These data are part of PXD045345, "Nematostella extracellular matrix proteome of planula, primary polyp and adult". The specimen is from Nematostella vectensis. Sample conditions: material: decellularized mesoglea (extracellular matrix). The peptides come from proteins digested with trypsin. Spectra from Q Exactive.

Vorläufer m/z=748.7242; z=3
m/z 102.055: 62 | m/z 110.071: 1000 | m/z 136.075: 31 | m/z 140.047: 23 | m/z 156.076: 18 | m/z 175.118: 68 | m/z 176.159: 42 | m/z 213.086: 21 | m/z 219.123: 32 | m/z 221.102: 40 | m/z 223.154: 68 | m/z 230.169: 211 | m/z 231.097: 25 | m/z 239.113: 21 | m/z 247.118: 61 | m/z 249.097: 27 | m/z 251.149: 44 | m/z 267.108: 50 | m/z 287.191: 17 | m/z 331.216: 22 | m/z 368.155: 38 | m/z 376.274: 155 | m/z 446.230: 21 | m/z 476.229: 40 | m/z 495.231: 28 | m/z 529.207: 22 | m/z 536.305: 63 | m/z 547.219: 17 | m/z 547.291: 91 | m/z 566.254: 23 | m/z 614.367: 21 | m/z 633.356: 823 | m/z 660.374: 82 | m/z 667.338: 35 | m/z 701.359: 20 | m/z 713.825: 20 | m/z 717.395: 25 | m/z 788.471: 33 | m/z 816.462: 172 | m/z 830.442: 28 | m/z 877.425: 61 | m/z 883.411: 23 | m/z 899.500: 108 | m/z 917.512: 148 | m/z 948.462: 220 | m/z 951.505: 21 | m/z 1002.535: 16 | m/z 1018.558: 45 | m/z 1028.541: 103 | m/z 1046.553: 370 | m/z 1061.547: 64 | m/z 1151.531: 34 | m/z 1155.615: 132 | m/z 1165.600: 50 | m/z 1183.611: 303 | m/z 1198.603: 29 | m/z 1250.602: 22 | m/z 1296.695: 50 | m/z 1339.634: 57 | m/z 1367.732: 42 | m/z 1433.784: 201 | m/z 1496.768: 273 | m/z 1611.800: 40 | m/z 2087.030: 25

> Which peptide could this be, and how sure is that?
(tmt)-TSELGVTEHIAEDPC(cam)K(tmt)
Certainty: almost certain

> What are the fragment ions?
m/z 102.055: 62 E immonium | m/z 110.071: 1000 H immonium | m/z 136.075: 31 unknown | m/z 140.047: 23 unknown | m/z 156.076: 18 unknown | m/z 175.118: 68 unknown | m/z 176.159: 42 unknown | m/z 213.086: 21 internal-DP | m/z 219.123: 32 unknown | m/z 221.102: 40 unknown | m/z 223.154: 68 internal-HI-CO | m/z 230.169: 211 cleaved tag | m/z 231.097: 25 internal-TE | m/z 239.113: 21 internal-EH-CO | m/z 247.118: 61 unknown | m/z 249.097: 27 internal-EH-H2O | m/z 251.149: 44 internal-HI | m/z 267.108: 50 internal-EH | m/z 287.191: 17 unknown | m/z 331.216: 22 b1 | m/z 368.155: 38 internal-TEH | m/z 376.274: 155 y1 | m/z 446.230: 21 unknown | m/z 476.229: 40 unknown | m/z 495.231: 28 unknown | m/z 529.207: 22 unknown | m/z 536.305: 63 y2 | m/z 547.219: 17 unknown | m/z 547.291: 91 b3 | m/z 566.254: 23 unknown | m/z 614.367: 21 unknown | m/z 633.356: 823 y3 | m/z 660.374: 82 b4 | m/z 667.338: 35 unknown | m/z 701.359: 20 unknown | m/z 713.825: 20 unknown | m/z 717.395: 25 b5 | m/z 788.471: 33 a6 | m/z 816.462: 172 b6 | m/z 830.442: 28 unknown | m/z 877.425: 61 y5 | m/z 883.411: 23 unknown | m/z 899.500: 108 b7-H2O | m/z 917.512: 148 b7 | m/z 948.462: 220 y6 | m/z 951.505: 21 unknown | m/z 1002.535: 16 unknown | m/z 1018.558: 45 a8 | m/z 1028.541: 103 b8-H2O | m/z 1046.553: 370 b8 | m/z 1061.547: 64 y7 | m/z 1151.531: 34 unknown | m/z 1155.615: 132 a9 | m/z 1165.600: 50 b9-H2O | m/z 1183.611: 303 b9 | m/z 1198.603: 29 y8 | m/z 1250.602: 22 unknown | m/z 1296.695: 50 b10 | m/z 1339.634: 57 unknown | m/z 1367.732: 42 b11 | m/z 1433.784: 201 unknown | m/z 1496.768: 273 b12 | m/z 1611.800: 40 b13 | m/z 2087.030: 25 unknown